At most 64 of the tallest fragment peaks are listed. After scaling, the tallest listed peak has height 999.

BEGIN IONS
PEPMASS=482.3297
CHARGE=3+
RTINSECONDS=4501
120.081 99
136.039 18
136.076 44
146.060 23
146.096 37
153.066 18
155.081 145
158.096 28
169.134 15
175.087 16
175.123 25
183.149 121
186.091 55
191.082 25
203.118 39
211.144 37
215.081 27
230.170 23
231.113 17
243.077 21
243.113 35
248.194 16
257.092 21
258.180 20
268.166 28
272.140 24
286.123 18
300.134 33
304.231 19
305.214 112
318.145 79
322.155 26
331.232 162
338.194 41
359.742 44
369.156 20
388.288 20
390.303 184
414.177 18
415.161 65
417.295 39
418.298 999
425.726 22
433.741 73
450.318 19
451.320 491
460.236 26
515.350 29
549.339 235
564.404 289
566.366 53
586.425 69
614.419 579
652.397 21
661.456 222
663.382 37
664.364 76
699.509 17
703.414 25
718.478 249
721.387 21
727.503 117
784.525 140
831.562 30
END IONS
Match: (tmtpro)-IPVIGPLK(tmtpro) - 0.99
Mods: a TMTpro tag on the N-terminus and a TMTpro tag on K8
Chemical formula: C57[13C]14H123N11[15N]4O15
Calculated mass: 1443.9674 Da
Precursor error: -0.1 ppm
Bond coverage: 7 of 7
Protein's organism: Mus musculus
Measured neutral mass: 1443.967 Da
Peak assignments: 451.320 y1, 564.404 y2, 661.456 y3, 331.232 y3^2+, 718.478 y4, 359.742 y4^2+, 831.562 y5, 418.298 b1, 515.350 b2, 614.419 b3, 727.503 b4, 784.525 b5, 390.303 a1, 586.425 a3, 699.509 a4, 155.081 internal-GP, 183.149 internal-PL-CO, 211.144 internal-PL, 268.166 internal-IGP, 305.214 cleaved tag

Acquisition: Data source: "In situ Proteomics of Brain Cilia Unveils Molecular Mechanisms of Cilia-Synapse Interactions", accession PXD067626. Source species: Mus musculus. Recorded for this sample: extract: streptavidin-enriched biotinylated proteins; fraction: fraction 11. Proteins were subjected to digestion with trypsin. Fragmentation was done with HCD.